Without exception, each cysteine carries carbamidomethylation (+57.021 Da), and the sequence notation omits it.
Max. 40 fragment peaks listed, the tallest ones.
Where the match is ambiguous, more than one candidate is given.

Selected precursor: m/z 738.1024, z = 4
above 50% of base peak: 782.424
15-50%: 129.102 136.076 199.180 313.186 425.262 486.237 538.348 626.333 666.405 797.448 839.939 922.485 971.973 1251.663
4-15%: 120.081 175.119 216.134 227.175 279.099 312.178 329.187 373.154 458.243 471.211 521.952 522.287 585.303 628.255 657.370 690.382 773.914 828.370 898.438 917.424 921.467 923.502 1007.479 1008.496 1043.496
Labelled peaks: {"120.081": "immonium F", "136.076": "immonium Y", "175.119": "y1", "199.180": "internal LI-CO", "216.134": "internal SK", "227.175": "internal LI", "279.099": "internal YD", "312.178": "y2", "313.186": "internal PSK", "425.262": "y3", "521.952": "y13+++", "522.287": "y13+++ M+1", "538.348": "y4", "626.333": "y10++", "666.405": "y5", "690.382": "y11++", "773.914": "y13-NH3++", "782.424": "y13++", "797.448": "y6", "839.939": "y14++", "921.467": "y15++", "1251.663": "y10"}
Sequence: PCNFSVTAACYDPSKPQTQMQLIHR
How sure: 0.90
Alternative assignments: none close
Molecular formula: C126H197N37O39S3; Monoisotopic mass: 2948.3732 Da; Error: +2.5 ppm; Explained intensity: 66%; Cleavages seen: 11 of 24; From protein: Lariat debranching enzyme (DBR1, Q9UK59); Residues: 338-362; Precursor neutral mass: 2948.380 Da

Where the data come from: The sample was taken from Homo sapiens. Peptide fragmentation: HCD.